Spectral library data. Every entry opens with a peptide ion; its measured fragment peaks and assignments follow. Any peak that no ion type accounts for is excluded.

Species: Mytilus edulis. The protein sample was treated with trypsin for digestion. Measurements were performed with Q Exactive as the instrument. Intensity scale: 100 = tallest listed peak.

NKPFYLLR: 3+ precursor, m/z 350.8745
84.081 [28] "Imm-K-17"
86.096 [98] "Imm-L/I"
87.055 [5] "a1"
112.087 [4] "Imm-R-17"
120.080 [32] "Imm-F"
136.075 [100] "Imm-Y"
158.092 [11] "y1-17"
175.118 [71] "y1"
217.132 [12] "int(PF-28)"
226.118 [5] "b2-17"
243.144 [5] "b2"
245.128 [13] "int(PF)"
271.175 [13] "y2-17"
288.202 [73] "y2"
384.257 [4] "y3-17"
401.285 [54] "y3"
408.189 [6] "int(PFY)"
470.238 [10] "b4-17"
487.266 [8] "b4"
564.350 [12] "y4"
711.414 [5] "y5"
808.469 [4] "y6"
P(correct): 99%

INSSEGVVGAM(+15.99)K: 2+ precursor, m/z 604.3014
84.045 [5] "Imm-E-18"
84.081 [29] "Imm-K-17"
86.096 [100] "Imm-L/I"
87.055 [7] "Imm-N"
102.055 [7] "Imm-E"
129.102 [64] "y1-18"
130.085 [15] "y1-17"
147.112 [34] "y1"
200.139 [4] "a2"
202.081 [7] "int(NS)"
211.107 [8] "b2-17"
228.133 [32] "b2"
294.145 [14] "y2"
315.166 [6] "b3"
358.210 [26] "y4-64"
422.205 [29] "y4"
457.274 [17] "y5-64"
521.273 [18] "y5"
613.361 [13] "y7-64"
620.333 [4] "y6"
677.360 [23] "y7"
806.399 [6] "y8"
829.441 [11] "y9-64"
893.435 [4] "y9"
916.465 [27] "y10-64"
980.471 [26] "y10"
1094.503 [12] "y11"
P(correct): 99%